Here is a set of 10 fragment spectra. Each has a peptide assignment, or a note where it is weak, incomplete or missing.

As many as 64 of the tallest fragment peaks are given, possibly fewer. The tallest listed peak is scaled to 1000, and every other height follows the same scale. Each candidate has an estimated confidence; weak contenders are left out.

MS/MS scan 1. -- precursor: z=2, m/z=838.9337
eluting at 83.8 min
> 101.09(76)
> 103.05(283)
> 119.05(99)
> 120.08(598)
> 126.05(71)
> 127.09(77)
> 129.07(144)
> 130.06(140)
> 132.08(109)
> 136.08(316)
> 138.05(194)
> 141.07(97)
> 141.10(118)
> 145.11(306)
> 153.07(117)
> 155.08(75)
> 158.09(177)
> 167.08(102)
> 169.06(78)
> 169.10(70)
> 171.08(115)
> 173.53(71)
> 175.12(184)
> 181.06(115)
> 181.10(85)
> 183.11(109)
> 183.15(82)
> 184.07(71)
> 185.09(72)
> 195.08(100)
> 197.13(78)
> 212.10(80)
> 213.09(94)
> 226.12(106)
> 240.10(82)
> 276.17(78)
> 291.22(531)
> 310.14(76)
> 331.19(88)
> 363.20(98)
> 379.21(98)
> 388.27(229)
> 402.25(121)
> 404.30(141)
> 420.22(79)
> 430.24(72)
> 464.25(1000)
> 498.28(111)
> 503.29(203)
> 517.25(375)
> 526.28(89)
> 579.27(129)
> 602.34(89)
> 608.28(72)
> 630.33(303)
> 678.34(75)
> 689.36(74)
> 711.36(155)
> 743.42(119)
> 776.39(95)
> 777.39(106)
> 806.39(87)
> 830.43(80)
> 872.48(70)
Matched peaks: 175.12: y1 +R | 276.17: y2 +T | 363.20: y3 +S | 464.25: y4 +T | 579.27: y5 +D | 678.34: y6 +V | 806.39: y7 +Q | 331.19: b1 +[iTRAQ4plex]-W | 517.25: b2 +E[Carbamidomethyl] | 630.33: b3 +L | 743.42: b4 +L | 158.09: y1-17 | 602.34: a3 | 145.11: whole tag
Likeliest peptide: [iTRAQ4plex]-WE[Carbamidomethyl]LLQQVDTSTR (fairly high)
Theoretical neutral mass: 1675.8651 Da; Precursor mass error: -7.3 ppm; From protein: Keratin, type II cytoskeletal 1 (KRT1, P04264); Organism: Homo sapiens; Measured neutral mass: 1675.853 Da; Order not fixed by the main ion series: none

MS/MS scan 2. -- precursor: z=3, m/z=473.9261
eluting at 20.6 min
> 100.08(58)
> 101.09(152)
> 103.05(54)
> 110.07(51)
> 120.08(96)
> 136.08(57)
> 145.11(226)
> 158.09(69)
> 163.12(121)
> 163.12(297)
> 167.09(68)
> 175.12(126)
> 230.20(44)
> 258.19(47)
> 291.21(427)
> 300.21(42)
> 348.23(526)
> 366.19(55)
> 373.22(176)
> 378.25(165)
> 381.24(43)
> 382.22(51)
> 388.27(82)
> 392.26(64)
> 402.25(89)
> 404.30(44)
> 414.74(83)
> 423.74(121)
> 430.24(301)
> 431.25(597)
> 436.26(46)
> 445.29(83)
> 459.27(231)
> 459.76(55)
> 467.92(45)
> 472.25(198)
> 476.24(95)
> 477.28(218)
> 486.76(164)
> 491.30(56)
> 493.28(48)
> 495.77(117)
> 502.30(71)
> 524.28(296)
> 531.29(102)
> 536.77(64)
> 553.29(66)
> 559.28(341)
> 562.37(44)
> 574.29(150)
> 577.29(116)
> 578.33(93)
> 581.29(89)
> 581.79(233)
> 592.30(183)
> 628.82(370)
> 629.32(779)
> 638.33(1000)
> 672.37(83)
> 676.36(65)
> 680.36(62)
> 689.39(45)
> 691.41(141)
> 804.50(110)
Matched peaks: 291.21: y1 +K[iTRAQ4plex] | 348.23: y2 +G | 477.28: y3 +E | 592.30: y4 +D | 431.25: y6^2 +LR | 524.28: y7^2 +E[Carbamidomethyl] | 581.79: y8^2 +D | 258.19: b1 +[iTRAQ4plex]-L | 373.22: b2 +D | 559.28: b3 +E[Carbamidomethyl] | 672.37: b4 +L | 414.74: b5^2 +R | 472.25: b6^2 +D | 536.77: b7^2 +E | 459.27: y3-18 | 574.29: y4-18 | 366.19: y5-17^2 | 230.20: a1 | 531.29: a3 | 467.92: parent-18^3 | 145.11: whole tag
Likeliest peptide: [iTRAQ4plex]-LDE[Carbamidomethyl]LRDEGK[iTRAQ4plex] (low) or [iTRAQ4plex]-LD[Carbamidomethyl]ELRDEGK[iTRAQ4plex] (very low)
Measured neutral mass: 1418.756 Da

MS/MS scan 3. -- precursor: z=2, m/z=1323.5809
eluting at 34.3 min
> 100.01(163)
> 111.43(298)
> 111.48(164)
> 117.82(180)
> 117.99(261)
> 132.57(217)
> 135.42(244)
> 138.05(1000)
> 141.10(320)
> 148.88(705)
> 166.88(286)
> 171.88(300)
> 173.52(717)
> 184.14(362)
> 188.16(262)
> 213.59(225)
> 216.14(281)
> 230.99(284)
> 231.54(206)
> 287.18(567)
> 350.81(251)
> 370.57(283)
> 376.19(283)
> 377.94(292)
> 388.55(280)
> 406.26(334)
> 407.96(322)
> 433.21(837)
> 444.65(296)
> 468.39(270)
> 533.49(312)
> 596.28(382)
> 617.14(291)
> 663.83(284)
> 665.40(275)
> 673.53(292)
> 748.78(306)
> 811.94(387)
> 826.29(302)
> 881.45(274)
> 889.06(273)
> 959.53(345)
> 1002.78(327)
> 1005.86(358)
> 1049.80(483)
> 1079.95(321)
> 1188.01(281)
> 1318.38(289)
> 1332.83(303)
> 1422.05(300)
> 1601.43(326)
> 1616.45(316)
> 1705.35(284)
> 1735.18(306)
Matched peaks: 376.19: y4 | 433.21: y5 +G | 596.28: y6 +Y | 216.14: b1 +[iTRAQ4plex]-A | 287.18: b2 +A | 406.26: a3
Likeliest peptide: [iTRAQ4plex]-AAFGGSGGRGSSSGGGYSSGSSSYGSGGR selected as M+1 (low)
Measured neutral mass: 2645.147 Da (M+1 peak)

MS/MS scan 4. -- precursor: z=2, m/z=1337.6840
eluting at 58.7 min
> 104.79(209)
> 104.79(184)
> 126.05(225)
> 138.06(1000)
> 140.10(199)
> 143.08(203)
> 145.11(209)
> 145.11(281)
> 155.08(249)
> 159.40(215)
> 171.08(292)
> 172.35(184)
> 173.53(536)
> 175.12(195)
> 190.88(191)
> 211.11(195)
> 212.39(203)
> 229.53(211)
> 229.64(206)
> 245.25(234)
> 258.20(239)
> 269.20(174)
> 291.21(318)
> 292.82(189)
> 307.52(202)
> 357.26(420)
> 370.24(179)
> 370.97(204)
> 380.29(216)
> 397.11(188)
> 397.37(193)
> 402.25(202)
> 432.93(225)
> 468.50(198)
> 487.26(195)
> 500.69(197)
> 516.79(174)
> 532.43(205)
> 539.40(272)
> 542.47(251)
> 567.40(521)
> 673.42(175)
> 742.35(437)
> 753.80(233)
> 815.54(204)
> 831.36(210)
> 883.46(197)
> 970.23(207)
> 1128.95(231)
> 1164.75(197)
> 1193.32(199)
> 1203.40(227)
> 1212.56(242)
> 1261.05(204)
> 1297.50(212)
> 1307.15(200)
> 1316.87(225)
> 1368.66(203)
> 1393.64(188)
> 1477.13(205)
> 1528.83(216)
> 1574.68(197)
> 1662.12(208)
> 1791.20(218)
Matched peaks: 175.12: y1 +R | 742.35: y7 | 258.20: b1 +[iTRAQ4plex]-I | 357.26: b2 +V | 567.40: b4 +PL | 539.40: a4
Likeliest peptide: [iTRAQ4plex]-IVPLP[Oxidation]GPP[Oxidation]GAEGLP[Oxidation]GSPGFP[Oxidation]GPQGDR (very low) or [iTRAQ4plex]-IVPLP[Oxidation]GPP[Oxidation]GAEGLPGSP[Oxidation]GFP[Oxidation]GPQGDR (very low) or [iTRAQ4plex]-IVPLPGPP[Oxidation]GAEGLP[Oxidation]GSP[Oxidation]GFP[Oxidation]GPQGDR (very low) or [iTRAQ4plex]-IVPLP[Oxidation]GPPGAEGLP[Oxidation]GSP[Oxidation]GFP[Oxidation]GPQGDR (very low)
Measured neutral mass: 2673.353 Da

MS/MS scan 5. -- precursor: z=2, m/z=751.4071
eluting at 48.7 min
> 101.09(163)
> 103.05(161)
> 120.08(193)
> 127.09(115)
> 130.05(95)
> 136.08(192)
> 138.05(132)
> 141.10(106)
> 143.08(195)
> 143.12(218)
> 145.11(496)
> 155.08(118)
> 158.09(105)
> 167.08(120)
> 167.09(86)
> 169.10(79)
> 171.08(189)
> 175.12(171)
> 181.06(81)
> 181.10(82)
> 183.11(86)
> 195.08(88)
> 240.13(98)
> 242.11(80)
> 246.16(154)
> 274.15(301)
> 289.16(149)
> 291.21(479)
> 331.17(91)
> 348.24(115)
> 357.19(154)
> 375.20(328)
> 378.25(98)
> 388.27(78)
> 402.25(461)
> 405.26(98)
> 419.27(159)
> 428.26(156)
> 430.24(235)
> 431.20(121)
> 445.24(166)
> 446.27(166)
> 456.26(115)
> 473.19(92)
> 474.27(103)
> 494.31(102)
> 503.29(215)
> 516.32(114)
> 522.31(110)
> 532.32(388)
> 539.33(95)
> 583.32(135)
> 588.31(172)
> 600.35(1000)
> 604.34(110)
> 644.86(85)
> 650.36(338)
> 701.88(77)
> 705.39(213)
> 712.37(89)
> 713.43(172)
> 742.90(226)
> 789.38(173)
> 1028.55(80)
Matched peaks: 175.12: y1 +R | 402.25: y3 +NL | 503.29: y4 +T | 600.35: y5 +P | 713.43: y6 +I | 1028.55: y9 +NSN | 274.15: b1 +[iTRAQ4plex]-E | 375.20: b2 +T | 474.27: b3 +V | 588.31: b4 +N | 789.38: b6 +SN | 158.09: y1-17 | 583.32: y5-17 | 357.19: b2-18 | 456.26: b3-18 | 246.16: a1 | 446.27: a3 | 742.90: parent-17^2 | 145.11: whole tag
Likeliest peptide: [iTRAQ4plex]-ETVNSNIPTNLR (high)
Theoretical neutral mass: 1500.8018 Da; Precursor mass error: -1.4 ppm; From protein: Fibrinogen beta chain (FGB, P02675); Organism: Homo sapiens; Measured neutral mass: 1500.800 Da; Order not fixed by the main ion series: S5-N6, N10-L11

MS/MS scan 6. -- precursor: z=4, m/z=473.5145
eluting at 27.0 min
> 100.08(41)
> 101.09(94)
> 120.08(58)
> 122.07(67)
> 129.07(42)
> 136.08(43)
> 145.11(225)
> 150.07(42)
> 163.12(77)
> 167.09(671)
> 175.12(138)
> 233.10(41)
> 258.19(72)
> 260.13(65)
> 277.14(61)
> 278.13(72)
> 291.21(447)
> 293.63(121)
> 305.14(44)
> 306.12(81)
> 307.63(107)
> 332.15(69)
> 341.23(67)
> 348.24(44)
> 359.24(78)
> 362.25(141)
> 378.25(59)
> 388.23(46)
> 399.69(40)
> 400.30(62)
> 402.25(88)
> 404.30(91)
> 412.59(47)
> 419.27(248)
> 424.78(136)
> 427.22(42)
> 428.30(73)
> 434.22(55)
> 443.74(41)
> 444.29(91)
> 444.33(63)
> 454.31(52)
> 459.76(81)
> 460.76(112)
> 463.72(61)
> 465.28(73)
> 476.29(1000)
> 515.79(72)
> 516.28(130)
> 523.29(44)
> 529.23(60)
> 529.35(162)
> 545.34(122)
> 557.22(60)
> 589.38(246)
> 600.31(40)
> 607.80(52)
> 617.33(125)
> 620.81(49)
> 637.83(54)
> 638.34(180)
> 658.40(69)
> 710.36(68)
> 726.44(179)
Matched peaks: 291.21: y1 +K[iTRAQ4plex] | 362.25: y2 +A | 419.27: y3 +G | 476.29: y4 +G | 589.38: y5 +L | 726.44: y6 +H | 460.76: y7^2 +H[Carbamidomethyl] | 617.33: y10^2 +GQQ | 710.36: y12^2 +GE | 258.19: b1 +[iTRAQ4plex]-L | 359.24: b2 +T | 529.35: b4 +IG | 402.25: y3-17 | 516.28: y8-17^2 | 341.23: b2-18 | 454.31: b3-18 | 444.33: a3 | 129.07: int. GA | 332.15: int. H[Carbamidomethyl]H | 145.11: whole tag
Likeliest peptide: [iTRAQ4plex]-LTIGEGQQH[Carbamidomethyl]HLGGAK[iTRAQ4plex] (medium)
Measured neutral mass: 1890.029 Da

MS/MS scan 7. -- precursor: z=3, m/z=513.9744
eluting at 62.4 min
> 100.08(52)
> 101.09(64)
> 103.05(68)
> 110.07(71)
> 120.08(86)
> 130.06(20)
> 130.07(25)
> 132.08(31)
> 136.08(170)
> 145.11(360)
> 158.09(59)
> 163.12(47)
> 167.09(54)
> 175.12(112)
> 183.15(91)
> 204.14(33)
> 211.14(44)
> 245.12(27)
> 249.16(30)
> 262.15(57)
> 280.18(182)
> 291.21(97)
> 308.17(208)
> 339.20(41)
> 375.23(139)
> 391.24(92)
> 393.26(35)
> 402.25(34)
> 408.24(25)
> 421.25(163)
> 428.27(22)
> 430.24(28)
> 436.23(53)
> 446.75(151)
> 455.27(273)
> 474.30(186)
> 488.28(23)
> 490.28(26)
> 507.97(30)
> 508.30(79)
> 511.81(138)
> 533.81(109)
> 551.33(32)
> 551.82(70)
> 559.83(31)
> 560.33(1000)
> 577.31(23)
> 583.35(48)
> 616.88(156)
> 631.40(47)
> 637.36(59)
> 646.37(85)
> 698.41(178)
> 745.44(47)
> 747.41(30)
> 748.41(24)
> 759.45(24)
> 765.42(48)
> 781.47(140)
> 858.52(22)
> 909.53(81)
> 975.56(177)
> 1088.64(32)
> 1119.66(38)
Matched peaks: 291.21: y1 +K[iTRAQ4plex] | 511.81: y7^2 | 1119.66: y8 +P | 560.33: y8^2 | 616.88: y9^2 +L | 308.17: b1 +[iTRAQ4plex]-Y | 421.25: b2 +L | 559.83: b8^2 | 759.45: y5-17 | 858.52: y6-17 | 551.33: y8-18^2 | 551.82: y8-17^2 | 280.18: a1 | 393.26: a2 | 507.97: parent-18^3 | 508.30: parent-17^3 | 183.15: int. LP-28 | 211.14: int. LP | 698.41: int. PFVPSR[Methyl] | 120.08: Imm-F | 136.08: Imm-Y
Likeliest peptide: [iTRAQ4plex]-YLPFVPSR[Methyl]MK[iTRAQ4plex] (low)
Measured neutral mass: 1538.901 Da

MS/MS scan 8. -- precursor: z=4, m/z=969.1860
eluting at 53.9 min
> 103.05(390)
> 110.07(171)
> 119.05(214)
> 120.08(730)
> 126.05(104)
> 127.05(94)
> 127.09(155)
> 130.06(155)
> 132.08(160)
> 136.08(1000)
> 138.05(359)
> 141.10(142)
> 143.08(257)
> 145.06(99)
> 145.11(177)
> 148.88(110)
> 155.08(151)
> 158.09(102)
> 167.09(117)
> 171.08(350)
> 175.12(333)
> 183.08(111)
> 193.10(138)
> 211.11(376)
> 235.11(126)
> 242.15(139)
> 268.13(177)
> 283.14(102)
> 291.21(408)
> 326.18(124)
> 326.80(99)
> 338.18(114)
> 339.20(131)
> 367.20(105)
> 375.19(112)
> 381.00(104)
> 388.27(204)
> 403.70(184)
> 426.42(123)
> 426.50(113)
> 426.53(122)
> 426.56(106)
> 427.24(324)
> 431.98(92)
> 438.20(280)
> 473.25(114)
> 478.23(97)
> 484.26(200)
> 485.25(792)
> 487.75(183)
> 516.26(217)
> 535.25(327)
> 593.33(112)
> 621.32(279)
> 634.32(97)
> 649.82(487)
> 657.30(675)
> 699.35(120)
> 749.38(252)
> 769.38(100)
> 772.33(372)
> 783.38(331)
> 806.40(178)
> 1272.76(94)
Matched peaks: 175.12: y1 +R | 338.18: y2 +Y | 485.25: y3 +F | 657.30: y5 +GD | 772.33: y6 +D | 427.24: b3 +[iTRAQ4plex]-GPQ | 484.26: b4 +G | 621.32: b5 +H | 749.38: b6 +Q | 375.19: b6^2 | 806.40: b7 +G | 403.70: b7^2 | 487.75: b9^2 +PA | 516.26: b10^2 +G | 649.82: b13^2 +PP[Oxidation]G | 783.38: b16^2 +P[Oxidation]PG | 158.09: y1-17 | 593.33: a5 | 127.05: int. SG-18 | 127.09: int. GP-28 | 143.08: int. P[Oxidation]G-28 | 145.06: int. SG | 155.08: int. GP | 171.08: int. P[Oxidation]G | 211.11: int. PP[Oxidation] | 268.13: int. GPP[Oxidation] | 283.14: int. PQG | 438.20: int. P[Oxidation]GP[Oxidation]PG | 478.23: int. PP[Oxidation]GP[Oxidation]P | 535.25: int. PP[Oxidation]GP[Oxidation]PG | 110.07: Imm-H | 120.08: Imm-F | 136.08: Imm-Y | 145.11: whole tag
Likeliest peptide: [iTRAQ4plex]-GPQGHQGPAGPP[Oxidation]GP[Oxidation]PGP[Oxidation]P[Oxidation]GPPGVSGGGYDFGYDGDFYR (very low) or [iTRAQ4plex]-GPQGHQGPAGP[Oxidation]PGPP[Oxidation]GP[Oxidation]P[Oxidation]GPPGVSGGGYDFGYDGDFYR (very low) or [iTRAQ4plex]-GPQGHQGPAGP[Oxidation]PGP[Oxidation]PGPP[Oxidation]GPP[Oxidation]GVSGGGYDFGYDGDFYR (very low)
Measured neutral mass: 3872.715 Da

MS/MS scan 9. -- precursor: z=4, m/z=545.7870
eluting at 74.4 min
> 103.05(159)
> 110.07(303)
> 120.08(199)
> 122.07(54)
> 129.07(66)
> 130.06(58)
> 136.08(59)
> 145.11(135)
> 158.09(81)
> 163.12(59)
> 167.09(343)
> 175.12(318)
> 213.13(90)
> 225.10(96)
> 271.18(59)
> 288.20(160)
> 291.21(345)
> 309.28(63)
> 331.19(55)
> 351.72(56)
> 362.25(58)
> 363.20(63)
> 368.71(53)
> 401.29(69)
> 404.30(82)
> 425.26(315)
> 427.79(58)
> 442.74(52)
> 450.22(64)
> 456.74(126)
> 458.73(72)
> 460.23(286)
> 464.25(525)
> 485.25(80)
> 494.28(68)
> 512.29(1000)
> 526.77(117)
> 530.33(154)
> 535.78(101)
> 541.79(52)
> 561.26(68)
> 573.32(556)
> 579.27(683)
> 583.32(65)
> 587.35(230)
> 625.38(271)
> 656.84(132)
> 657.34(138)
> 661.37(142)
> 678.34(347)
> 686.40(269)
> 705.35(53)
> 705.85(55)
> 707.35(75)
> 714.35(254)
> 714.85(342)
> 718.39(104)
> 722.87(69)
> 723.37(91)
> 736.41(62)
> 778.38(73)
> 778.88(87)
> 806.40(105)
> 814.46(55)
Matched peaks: 175.12: y1 +R | 288.20: y2 +L | 425.26: y3 +H | 213.13: y3^2 | 512.29: y4 +S | 625.38: y5 +L | 587.35: b4 | 718.39: b5 +M | 456.74: b6^2 +H[Carbamidomethyl] | 485.25: b7^2 +G | 535.78: b8^2 +T | 656.84: b10^2 +LE | 714.35: b11^2 +D | 778.38: b12^2 +Q | 158.09: y1-17 | 271.18: y2-17 | 494.28: y4-18 | 736.41: y6-17 | 368.71: y6-17^2 | 722.87: y12-18^2 | 723.37: y12-17^2 | 526.77: b8-18^2 | 583.32: b9-18^2 | 705.35: b11-18^2 | 225.10: int. SH | 110.07: Imm-H | 145.11: whole tag | 657.34: b10^2 13C | 705.85: b11-18^2 13C | 714.85: b11^2 13C | 778.88: b12^2 13C
Likeliest peptide: [iTRAQ4plex]-ISIEMH[Carbamidomethyl]GTLEDQLSHLR (medium)
Measured neutral mass: 2179.119 Da

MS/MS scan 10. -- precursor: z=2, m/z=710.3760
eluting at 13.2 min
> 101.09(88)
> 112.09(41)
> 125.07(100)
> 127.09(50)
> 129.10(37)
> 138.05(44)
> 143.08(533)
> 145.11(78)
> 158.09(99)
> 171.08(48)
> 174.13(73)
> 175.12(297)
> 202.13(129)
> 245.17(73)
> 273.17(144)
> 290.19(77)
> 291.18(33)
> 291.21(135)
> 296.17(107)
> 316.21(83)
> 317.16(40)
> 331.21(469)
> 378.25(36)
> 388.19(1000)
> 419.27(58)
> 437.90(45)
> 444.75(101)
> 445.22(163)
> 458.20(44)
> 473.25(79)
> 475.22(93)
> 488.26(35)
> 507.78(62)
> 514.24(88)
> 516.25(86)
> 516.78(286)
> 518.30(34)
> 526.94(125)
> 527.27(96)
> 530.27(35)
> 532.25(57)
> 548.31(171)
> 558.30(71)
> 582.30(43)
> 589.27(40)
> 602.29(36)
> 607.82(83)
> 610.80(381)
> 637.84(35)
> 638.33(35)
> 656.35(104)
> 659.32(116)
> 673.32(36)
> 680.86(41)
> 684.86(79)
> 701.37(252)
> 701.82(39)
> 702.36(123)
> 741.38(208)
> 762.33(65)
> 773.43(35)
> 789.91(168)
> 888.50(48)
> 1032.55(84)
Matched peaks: 175.12: y1 +R | 331.21: y3 +GV | 888.50: y7 | 444.75: y7^2 | 1032.55: y9 +GS | 516.78: y9^2 | 202.13: b1 +[iTRAQ4plex]-G | 273.17: b2 +A | 388.19: b3 +D | 445.22: b4 +G | 532.25: b5 +S | 158.09: y1-17 | 507.78: y9-18^2 | 514.24: b5-18 | 174.13: a1 | 245.17: a2 | 701.37: parent-18^2 | 143.08: int. P[Oxidation]G-28 | 171.08: int. P[Oxidation]G | 558.30: int. P[Oxidation]GK[iTRAQ4plex]D | 112.09: Imm-R-17 | 145.11: whole tag
Likeliest peptide: [iTRAQ4plex]-GADGSP[Oxidation]GK[iTRAQ4plex]DGVR (medium)
Measured neutral mass: 1418.737 Da

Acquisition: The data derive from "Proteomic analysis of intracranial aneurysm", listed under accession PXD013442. Sample from Homo sapiens. The study examines the proteomic basis of intracranial aneurysm formation, rupture and subsequent cerebral vasospasm. Pooled brain vessel tissue and serum from three patient subgroups with intracranial aneurysm and a control group without cerebrovascular disorder were compared by iTRAQ labelling, with each run holding all four groups. Protease used: trypsin. Fragmentation by HCD; spectra measured on LTQ Orbitrap.